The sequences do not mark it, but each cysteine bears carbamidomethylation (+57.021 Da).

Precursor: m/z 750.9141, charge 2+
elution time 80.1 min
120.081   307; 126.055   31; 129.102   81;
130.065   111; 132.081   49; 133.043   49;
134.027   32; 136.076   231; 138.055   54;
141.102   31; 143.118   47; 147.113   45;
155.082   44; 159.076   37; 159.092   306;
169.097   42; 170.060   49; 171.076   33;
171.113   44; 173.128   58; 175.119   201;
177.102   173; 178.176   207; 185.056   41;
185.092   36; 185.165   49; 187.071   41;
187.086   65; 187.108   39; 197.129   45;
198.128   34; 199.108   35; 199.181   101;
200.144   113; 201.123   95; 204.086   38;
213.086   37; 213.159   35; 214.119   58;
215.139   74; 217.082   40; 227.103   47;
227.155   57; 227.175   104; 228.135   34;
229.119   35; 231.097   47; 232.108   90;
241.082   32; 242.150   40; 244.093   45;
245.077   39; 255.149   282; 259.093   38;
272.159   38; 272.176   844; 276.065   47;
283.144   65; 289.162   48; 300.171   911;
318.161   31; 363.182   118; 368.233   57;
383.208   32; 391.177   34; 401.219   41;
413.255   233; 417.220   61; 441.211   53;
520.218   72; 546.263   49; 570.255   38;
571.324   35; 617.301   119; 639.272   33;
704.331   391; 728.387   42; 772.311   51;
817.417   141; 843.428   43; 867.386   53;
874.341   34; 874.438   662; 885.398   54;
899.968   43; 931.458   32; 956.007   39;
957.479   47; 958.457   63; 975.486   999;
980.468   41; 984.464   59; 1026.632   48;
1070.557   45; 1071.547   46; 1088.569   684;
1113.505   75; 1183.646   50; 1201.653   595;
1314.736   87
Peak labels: y1 = 175.119; y2 = 289.162; y3 = 417.220; y4 = 546.263; y5 = 617.301; y6 = 704.331; y7 = 817.417; y8 = 874.438; y9 = 975.486; y10 = 1088.569; y11 = 1201.653; y12 = 1314.736; b2 = 300.171; b3 = 413.255; y9-H2O = 957.479; y9-NH3 = 958.457; y10-H2O = 1070.557; y10-NH3 = 1071.547; y11-H2O = 1183.646; a2 = 272.176; int GI-CO = 143.118; int TG = 159.076; int GI = 171.113; int IS-CO = 173.128; int LT-H2O = 197.129; int LL-CO = 199.181; int IS = 201.123; int LT = 215.139; int LL = 227.175; int LTG = 272.159; imm W = 159.092
Sequences that fit:
1) WLLLTGISAQ[Deamidated]QNR - 95%
Modified residues: deamidation on Q10
Calculated monoisotopic mass: 1499.8096 Da
Precursor mass error: +2.7 ppm
Intensity explained: 63%
Bond coverage: 12 of 12
Neutral mass: 1499.814 Da
Residues the ladder does not order: none

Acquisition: Proteins reduced (DTT), alkylated (iodoacetamide), trypsin digested twice, desalted on C18/HLB; intact glycopeptides enriched by Oasis MAX and/or ZIC-HILIC in different orders; some treated with exoglycosidases; LC-MS/MS on Orbitrap Fusion Lumos with stepped collision energy. Experimental condition: organism: Mus musculus; material: brain; treatment: sialidase. The digest was prepared with trypsin. Precursors were fragmented using HCD; instrument: Orbitrap Fusion Lumos.